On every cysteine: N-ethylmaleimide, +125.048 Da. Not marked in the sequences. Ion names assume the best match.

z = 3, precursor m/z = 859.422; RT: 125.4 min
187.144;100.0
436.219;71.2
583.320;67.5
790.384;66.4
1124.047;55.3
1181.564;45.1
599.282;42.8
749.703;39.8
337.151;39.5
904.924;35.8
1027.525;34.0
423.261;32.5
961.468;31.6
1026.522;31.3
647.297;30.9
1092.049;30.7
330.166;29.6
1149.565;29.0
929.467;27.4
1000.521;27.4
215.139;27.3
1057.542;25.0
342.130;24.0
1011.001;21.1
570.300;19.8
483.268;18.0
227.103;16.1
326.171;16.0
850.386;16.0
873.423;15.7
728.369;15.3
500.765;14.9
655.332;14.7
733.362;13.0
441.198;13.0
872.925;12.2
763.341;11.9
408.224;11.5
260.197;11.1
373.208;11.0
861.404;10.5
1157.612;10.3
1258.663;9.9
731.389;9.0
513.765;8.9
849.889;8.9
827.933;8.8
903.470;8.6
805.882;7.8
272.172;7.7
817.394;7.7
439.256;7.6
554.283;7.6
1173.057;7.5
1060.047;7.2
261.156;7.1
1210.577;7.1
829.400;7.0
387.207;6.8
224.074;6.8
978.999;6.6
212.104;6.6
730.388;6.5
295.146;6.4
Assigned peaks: y2 at 272.17 | y4 at 483.27 | y5 at 570.30 | y6 at 733.36 | y7 at 790.38 | y8 at 903.47 | y9 at 1000.52 | y9++ at 500.77 | y10 at 1057.54 | y15++ at 861.40 | y16++ at 904.92 | y17++ at 961.47 | y18++ at 1011.00 | y20++ at 1124.05 | y20+++ at 749.70 | y21++ at 1181.56 | b2 at 215.14 | b3 at 330.17 | b6 at 655.33 | y16-CH4SO++ at 872.93 | y17-CH4SO++ at 929.47 | y18-CH4SO++ at 979.00 | y20-CH4SO++ at 1092.05 | y21-CH4SO++ at 1149.57 | y21-NH3++ at 1173.06 | a2 at 187.14 | internal PN at 212.10 | internal PE at 227.10 | internal IDP at 326.17 | internal DPE at 342.13 | internal PEVL at 439.26 | internal DPEV at 441.20 | y16-CH4SO++ M+1 at 873.42
Candidate: TIDPEVLSNM[Oxidation]KM[Oxidation]QGPIGYSPNPR
Confidence in the match: 0.99
Other contenders: none close
Chemical formula: C110H178N30O37S2
Monoisotopic mass: 2575.2411 Da
Bonds covered: 14 of 22
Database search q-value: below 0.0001
Protein match: PAN2-PAN3 deadenylation complex catalytic subunit PAN2 (PAN2, A1Z7K9)
Position in protein: 416-438
Order taken from the database: T1-I2, P4-E5, N9-Q13, P20-N21, P22-R23

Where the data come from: Sample species: Drosophila melanogaster. Recorded for this sample: strain: S2R+; material: cells; genotype: control knockdown (lacZ dsRNA). Digestion of the proteins employed trypsin. Run on Q Exactive Plus, fragmented with HCD.